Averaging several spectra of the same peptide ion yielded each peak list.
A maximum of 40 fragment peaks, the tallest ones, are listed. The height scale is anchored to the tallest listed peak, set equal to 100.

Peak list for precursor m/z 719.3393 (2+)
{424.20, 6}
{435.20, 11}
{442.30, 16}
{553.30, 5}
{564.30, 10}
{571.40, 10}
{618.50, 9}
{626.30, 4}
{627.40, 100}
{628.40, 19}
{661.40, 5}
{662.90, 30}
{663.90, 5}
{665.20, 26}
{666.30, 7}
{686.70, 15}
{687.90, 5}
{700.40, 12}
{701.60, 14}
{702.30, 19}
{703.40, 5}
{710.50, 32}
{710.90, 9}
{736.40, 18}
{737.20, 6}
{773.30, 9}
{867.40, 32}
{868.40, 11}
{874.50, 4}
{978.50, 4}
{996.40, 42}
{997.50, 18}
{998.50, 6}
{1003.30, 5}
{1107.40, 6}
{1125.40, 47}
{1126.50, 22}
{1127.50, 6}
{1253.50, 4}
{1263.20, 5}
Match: IAKEEMATEMER [99%]
Modified residues: none
Molecular formula: C58H100N16O22S2
Calculated mass: 1436.6640 Da
Matched intensity: 82%
Protein: Cysteine desulfurase IscS (iscS, P0A6B7)
Position in protein: 258-269
Peak labels:
{424.20, 6} (b4-H2O)
{435.20, 11} (y3)
{442.30, 16} (b4)
{553.30, 5} (b5-H2O)
{564.30, 10} (y4)
{571.40, 10} (b5)
{618.50, 9} (y10-H2O^2)
{626.30, 4} (unknown)
{627.40, 100} (y10^2)
{628.40, 19} (unknown)
{661.40, 5} (unknown)
{662.90, 30} (y11^2)
{663.90, 5} (unknown)
{665.20, 26} (y5)
{666.30, 7} (y5 isotope)
{686.70, 15} (unknown)
{687.90, 5} (unknown)
{700.40, 12} (unknown)
{701.60, 14} (unknown)
{702.30, 19} (b6)
{703.40, 5} (b6 isotope)
{710.50, 32} (parent-H2O^2)
{710.90, 9} (unknown)
{736.40, 18} (y6)
{737.20, 6} (unknown)
{773.30, 9} (b7)
{867.40, 32} (y7)
{868.40, 11} (y7 isotope)
{874.50, 4} (b8)
{978.50, 4} (y8-H2O)
{996.40, 42} (y8)
{997.50, 18} (y8 isotope)
{998.50, 6} (unknown)
{1003.30, 5} (b9)
{1107.40, 6} (y9-H2O)
{1125.40, 47} (y9)
{1126.50, 22} (y9 isotope)
{1127.50, 6} (unknown)
{1253.50, 4} (y10)
{1263.20, 5} (unknown)

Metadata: This one is from Escherichia coli. Note that fragmentation was by CID. The fragment scans are low resolution (about ±0.5 m/z).